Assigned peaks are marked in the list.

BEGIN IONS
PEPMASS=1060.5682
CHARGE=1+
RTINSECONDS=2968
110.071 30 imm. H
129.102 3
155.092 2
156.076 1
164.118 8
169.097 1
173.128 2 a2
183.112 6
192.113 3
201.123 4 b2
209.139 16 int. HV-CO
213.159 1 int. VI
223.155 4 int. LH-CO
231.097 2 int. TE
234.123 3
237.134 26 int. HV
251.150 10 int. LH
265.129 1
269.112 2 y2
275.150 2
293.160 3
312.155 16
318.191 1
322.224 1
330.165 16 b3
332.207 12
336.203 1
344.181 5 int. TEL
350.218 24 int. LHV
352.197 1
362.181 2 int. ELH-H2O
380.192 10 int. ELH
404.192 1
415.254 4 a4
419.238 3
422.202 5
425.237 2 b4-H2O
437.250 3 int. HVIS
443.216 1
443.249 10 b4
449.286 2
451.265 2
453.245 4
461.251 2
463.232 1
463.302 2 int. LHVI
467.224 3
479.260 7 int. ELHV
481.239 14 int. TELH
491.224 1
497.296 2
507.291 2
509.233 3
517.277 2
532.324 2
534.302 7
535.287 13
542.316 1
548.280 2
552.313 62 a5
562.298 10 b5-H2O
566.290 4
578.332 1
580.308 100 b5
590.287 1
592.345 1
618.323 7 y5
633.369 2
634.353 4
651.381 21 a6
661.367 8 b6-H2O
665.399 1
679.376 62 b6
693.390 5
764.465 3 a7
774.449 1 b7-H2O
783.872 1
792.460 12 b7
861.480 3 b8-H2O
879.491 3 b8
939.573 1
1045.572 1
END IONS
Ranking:
1) VTELHVISY	0.99
Modified residues: none
Chemical formula: C49H77N11O15
Calculated monoisotopic mass: 1059.5601 Da
Precursor error: +0.8 ppm
Matched intensity: 77%
Bond coverage: 7 of 8
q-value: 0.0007
From protein: E3 ubiquitin-protein ligase RNF213 (RNF213, Q63HN8)
Protein positions: 4915-4923
Measured neutral mass: 1059.561 Da
Order taken from the database: V1-T2

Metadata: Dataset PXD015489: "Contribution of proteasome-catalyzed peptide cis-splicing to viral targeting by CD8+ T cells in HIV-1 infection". Species: Homo sapiens. Recorded for this sample: strain: C8166; material: T cell line cells; treatment: uninfected; extract: HLA class I-bound peptides (W6/32 immunoprecipitation). Protease treatment was omitted before the peptides were measured. Mass spectrometer used: Orbitrap Fusion Lumos.